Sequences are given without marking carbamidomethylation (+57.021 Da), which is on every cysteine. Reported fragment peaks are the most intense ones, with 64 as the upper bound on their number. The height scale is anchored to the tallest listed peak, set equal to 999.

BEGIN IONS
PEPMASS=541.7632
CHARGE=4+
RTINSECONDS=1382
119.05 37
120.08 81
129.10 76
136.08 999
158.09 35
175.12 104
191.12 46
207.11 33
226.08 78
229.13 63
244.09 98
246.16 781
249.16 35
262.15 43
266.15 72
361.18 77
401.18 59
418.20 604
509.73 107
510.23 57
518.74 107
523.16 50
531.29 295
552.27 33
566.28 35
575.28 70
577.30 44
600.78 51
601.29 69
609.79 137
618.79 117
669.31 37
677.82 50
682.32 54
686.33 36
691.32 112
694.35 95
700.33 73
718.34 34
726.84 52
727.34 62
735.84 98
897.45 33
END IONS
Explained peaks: 175.12 y1 +R | 246.16 y2 +A | 361.18 y3 +D | 418.20 y4 +G | 531.29 y5 +L | 266.15 y5 2+ | 694.35 y6 +Y | 244.09 b2 +EN | 518.74 b9 2+ | 575.28 b10 2+ +I | 618.79 b11 2+ +S | 700.33 b12 2+ +Y | 735.84 b13 2+ +A | 158.09 y1-NH3 | 229.13 y2-NH3 | 401.18 y4-NH3 | 682.32 y12-NH3 2+ | 226.08 b2-H2O | 509.73 b9-H2O 2+ | 510.23 b9-NH3 2+ | 566.28 b10-H2O 2+ | 609.79 b11-H2O 2+ | 691.32 b12-H2O 2+ | 726.84 b13-H2O 2+ | 136.08 Imm-Y | 727.34 b13-H2O 2+ iso1
Putative peptide: ENSDKPLHDISYAYLGDAR - toss-up, 50%; alternatively ENSDKPIHDISYAYLGDAR - toss-up, 50%
The sequence fits with Ile and with Leu.
Observed mass: 2163.024 Da

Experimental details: Conditions of this sample: material: biological traces on historical clothing; extract: SDS-PAGE single band, trypsin digest. Proteolysis was carried out with trypsin. Measured on Orbitrap Astral.